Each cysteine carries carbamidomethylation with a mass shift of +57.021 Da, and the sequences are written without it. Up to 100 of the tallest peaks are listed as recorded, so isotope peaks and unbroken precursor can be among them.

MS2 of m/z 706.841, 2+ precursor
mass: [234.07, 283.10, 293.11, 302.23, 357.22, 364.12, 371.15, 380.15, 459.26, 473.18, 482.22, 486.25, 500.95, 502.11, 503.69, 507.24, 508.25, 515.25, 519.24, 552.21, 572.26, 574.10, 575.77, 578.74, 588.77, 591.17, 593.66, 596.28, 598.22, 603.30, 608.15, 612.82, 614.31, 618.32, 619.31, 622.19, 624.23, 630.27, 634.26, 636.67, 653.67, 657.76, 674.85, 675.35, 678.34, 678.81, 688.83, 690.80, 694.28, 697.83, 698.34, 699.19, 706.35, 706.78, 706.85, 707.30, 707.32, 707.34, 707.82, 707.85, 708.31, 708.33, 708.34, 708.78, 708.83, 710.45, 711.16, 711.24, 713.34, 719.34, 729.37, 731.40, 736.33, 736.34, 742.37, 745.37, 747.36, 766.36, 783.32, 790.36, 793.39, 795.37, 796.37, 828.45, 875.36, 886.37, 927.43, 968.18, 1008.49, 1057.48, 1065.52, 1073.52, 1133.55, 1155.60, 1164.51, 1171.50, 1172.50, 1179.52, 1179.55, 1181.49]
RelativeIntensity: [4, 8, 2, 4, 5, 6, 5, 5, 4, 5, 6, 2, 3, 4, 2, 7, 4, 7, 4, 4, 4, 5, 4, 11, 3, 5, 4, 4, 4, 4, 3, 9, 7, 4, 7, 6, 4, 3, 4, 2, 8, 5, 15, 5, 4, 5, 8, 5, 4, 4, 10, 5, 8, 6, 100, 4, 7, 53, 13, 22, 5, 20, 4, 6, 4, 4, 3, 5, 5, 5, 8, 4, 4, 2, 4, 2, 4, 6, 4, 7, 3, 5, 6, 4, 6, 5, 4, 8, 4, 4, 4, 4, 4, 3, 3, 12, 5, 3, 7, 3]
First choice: unassigned
Neutral mass: 1411.667 Da

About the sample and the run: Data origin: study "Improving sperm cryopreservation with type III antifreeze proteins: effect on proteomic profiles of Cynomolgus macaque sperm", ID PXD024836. The digestion used trypsin. Mass spectrometer: timsTOF Pro.